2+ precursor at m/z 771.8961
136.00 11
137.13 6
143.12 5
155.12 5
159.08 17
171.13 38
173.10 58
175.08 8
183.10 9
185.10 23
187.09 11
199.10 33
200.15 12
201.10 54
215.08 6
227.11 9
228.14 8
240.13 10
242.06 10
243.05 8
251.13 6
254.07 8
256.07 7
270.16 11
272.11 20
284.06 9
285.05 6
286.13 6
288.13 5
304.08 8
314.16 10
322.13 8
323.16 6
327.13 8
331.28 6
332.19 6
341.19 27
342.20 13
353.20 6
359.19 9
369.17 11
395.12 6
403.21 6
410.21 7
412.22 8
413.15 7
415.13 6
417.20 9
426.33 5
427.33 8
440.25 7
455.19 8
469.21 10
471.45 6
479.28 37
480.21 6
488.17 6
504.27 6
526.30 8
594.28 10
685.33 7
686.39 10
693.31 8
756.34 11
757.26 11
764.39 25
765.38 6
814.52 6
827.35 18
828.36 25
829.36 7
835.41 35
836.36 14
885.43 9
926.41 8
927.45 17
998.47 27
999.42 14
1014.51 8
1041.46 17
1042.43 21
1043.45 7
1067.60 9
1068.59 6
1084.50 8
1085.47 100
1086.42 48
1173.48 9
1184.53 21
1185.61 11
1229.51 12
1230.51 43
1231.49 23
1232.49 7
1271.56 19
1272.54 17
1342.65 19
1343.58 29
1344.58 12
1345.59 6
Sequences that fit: {"SLASVSYAAVDFFR[Label:13C(6)15N(4)]": "secure"}
Modifications: a heavy SILAC label on R14
Theoretical neutral mass: 1541.7754 Da
Share of listed intensity explained: 47%
Bonds covered: 12 of 13
From protein: ATP-dependent RNA helicase DDX50 (DDX50, Q9BQ39)
Position in protein: 533-546
Taxon: Homo sapiens
Measured neutral mass: 1541.778 Da
Residues whose order the peaks leave open: S1-L2
Fragment annotation: 185.10: y1; 332.19: y2; 479.28: y3; 594.28: y4; 693.31: y5; 764.39: y6; 835.41: y7; 998.47: y8; 1085.47: y9; 1184.53: y10; 1271.56: y11; 1342.65: y12; 201.10: b2; 272.11: b3; 359.19: b4; 314.16: y2-18; 183.10: b2-18; 254.07: b3-18; 341.19: b4-18; 440.25: b5-18; 173.10: a2; 331.28: a4; 136.00: imm. Y; 480.21: y3 M+1; 765.38: y6 M+1; 836.36: y7 M+1; 999.42: y8 M+1; 1086.42: y9 M+1; 1185.61: y10 M+1; 1272.54: y11 M+1

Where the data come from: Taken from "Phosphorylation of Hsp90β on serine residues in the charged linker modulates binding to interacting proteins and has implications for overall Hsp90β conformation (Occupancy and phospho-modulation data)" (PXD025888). The sample under study is from Homo sapiens. Measurements were performed with Orbitrap Fusion as the instrument. Low-resolution MS/MS; allow 0.5 m/z on fragment masses.